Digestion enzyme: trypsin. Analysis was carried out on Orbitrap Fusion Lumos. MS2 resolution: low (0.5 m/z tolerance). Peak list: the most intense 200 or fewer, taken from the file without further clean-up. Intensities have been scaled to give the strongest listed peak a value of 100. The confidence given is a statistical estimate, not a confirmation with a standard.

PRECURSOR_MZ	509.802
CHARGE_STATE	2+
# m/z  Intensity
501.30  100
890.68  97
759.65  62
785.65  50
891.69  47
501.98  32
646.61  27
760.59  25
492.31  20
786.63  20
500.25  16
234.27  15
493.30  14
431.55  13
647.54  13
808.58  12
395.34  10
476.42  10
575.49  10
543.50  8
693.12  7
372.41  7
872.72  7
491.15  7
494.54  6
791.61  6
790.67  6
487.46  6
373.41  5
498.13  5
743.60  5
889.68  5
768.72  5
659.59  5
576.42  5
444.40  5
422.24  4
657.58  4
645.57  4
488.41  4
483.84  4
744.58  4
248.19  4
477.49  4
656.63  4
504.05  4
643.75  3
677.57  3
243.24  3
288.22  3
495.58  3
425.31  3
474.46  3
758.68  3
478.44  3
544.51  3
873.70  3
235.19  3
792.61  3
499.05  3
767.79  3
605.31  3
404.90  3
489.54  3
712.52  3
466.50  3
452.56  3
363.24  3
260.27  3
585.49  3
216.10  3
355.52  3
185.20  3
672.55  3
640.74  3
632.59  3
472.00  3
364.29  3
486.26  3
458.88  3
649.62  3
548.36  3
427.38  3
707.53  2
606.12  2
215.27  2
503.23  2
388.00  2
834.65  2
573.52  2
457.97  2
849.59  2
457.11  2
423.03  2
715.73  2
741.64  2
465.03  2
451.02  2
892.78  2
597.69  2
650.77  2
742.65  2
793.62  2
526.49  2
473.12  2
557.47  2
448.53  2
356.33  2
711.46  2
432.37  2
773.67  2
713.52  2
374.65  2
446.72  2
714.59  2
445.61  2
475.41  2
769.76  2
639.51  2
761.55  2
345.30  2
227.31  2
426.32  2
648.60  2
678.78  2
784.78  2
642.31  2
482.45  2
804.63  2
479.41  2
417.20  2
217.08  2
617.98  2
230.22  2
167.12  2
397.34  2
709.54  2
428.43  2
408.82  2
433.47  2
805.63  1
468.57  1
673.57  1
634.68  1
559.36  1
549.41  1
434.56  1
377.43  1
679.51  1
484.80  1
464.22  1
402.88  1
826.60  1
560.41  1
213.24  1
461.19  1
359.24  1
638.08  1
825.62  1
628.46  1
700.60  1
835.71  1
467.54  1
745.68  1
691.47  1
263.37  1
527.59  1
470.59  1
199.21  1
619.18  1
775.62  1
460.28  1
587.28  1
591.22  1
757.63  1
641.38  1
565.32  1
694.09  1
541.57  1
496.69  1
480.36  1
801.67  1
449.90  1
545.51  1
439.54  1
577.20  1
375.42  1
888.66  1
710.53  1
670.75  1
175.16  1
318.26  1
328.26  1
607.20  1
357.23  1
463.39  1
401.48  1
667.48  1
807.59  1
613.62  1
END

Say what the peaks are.
890.68: y8; 759.65: y7; 785.65: b7; 891.69: y8 13C; 646.61: y6; 760.59: y7 13C; 786.63: b7 13C; 234.27: y2; 647.54: y6 13C; 476.42: y4; 575.49: y5; 543.50: b5; 576.42: y5 13C; 444.40: b4; 477.49: y4 13C; 656.63: b6; 243.24: b2-17; 544.51: b5 13C; 260.27: b2; 427.38: b4-17; 741.64: y7-18; 526.49: b5-17; 557.47: y5-18

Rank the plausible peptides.
KMLAVLESK
Est. probability: 0.99

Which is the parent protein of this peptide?
5-methyltetrahydropteroyltriglutamate--homocysteine S-methyltransferase (SELMODRAFT_171028, D8RFL9), residues 718 to 726; number of other genes with the same peptide: 1.

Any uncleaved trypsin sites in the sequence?
1, namely after K1.